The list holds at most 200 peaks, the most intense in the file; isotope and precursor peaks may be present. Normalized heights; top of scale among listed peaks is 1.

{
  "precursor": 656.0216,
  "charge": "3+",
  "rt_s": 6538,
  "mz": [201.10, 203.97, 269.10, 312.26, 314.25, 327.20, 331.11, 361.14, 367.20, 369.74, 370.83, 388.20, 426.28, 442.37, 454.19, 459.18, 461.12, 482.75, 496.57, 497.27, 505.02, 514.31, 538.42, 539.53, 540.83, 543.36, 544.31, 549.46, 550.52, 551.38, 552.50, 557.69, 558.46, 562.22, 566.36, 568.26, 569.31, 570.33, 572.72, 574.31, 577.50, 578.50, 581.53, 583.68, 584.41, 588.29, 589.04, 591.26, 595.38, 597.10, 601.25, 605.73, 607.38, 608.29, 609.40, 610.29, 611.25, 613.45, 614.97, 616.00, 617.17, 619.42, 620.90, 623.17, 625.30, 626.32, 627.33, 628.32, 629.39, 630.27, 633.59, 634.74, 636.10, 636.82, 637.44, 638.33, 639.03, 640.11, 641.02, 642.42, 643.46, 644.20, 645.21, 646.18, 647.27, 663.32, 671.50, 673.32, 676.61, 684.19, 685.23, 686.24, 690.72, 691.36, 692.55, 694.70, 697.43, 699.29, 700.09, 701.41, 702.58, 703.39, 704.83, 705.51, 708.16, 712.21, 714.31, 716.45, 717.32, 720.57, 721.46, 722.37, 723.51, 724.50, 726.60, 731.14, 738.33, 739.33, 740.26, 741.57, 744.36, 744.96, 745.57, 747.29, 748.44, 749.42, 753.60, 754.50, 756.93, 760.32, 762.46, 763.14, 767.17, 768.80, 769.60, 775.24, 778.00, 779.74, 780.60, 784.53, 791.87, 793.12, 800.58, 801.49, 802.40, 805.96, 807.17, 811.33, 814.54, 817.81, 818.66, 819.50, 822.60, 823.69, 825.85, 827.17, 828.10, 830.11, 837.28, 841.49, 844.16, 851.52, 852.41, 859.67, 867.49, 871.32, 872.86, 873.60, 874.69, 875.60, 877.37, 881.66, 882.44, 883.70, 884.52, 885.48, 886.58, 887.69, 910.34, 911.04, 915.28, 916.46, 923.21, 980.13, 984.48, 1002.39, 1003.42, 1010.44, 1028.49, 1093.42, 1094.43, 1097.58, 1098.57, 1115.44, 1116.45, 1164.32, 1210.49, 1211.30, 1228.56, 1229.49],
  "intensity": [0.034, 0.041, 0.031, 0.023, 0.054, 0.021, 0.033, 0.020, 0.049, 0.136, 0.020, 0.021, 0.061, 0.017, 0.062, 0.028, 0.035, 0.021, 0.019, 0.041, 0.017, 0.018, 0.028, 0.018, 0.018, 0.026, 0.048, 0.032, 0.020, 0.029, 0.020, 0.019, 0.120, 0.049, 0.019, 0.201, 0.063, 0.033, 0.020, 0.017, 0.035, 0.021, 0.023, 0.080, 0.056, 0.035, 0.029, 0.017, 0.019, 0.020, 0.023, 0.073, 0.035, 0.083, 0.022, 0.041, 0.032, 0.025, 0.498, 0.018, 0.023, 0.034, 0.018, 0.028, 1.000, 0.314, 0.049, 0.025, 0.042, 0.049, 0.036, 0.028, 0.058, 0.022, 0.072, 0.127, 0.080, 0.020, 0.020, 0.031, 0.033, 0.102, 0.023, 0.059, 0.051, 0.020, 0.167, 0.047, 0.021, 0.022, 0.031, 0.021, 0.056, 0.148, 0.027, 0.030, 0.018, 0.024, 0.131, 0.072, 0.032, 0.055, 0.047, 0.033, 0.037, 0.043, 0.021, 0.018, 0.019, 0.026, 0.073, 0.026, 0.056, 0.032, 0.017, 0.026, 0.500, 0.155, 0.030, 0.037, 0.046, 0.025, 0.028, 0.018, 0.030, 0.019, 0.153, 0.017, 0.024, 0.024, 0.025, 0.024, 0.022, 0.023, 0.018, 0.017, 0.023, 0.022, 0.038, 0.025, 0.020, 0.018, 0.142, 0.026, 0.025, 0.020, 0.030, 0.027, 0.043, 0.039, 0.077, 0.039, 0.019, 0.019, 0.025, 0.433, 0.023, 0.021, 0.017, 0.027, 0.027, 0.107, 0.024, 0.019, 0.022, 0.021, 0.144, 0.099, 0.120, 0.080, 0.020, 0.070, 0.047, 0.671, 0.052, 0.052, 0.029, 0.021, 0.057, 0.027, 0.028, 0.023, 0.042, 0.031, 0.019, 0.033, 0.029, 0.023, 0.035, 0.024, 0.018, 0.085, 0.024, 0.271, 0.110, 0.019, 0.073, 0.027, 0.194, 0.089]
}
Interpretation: SLLFTEPVDLLIGNSYGK (firm, 99%)
PTMs: none
Formula: C91H144N20O28
Calculated mass: 1965.0459 Da
Precursor error: -1.5 ppm
Assignments: 625.30 = y6; 883.70 = y16++; 738.33 = y7; 614.97 = b11++; 827.17 = y15++; 626.32 = y6 isotope; 1115.44 = b10; 568.26 = y5; 1228.56 = b11; 671.50 = b12++; 739.33 = y7 isotope; 753.60 = y14++; 691.36 = b6; 872.86 = b16-H2O++; 800.58 = b15++; 369.74 = y7++; 700.09 = b13++; 638.33 = y12++; 558.46 = b10++; 874.69 = y16-H2O++; 1116.45 = b10 isotope; 851.52 = y8; 1229.49 = b11 isotope; 1097.58 = b10-H2O; 608.29 = y6-NH3; 569.31 = y5 isotope; 454.19 = y4; 314.25 = b3; 367.20 = y3; 562.22 = b5; 201.10 = b2; 692.55 = b6 isotope; 1098.57 = b10-H2O isotope; 852.41 = y8 isotope; 609.40 = y6-NH3 isotope

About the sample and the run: Proteolysis was carried out with trypsin. The mass spectrometer used was LTQ Orbitrap, with CID as the fragmentation method. Fragment tolerance: 0.5 m/z.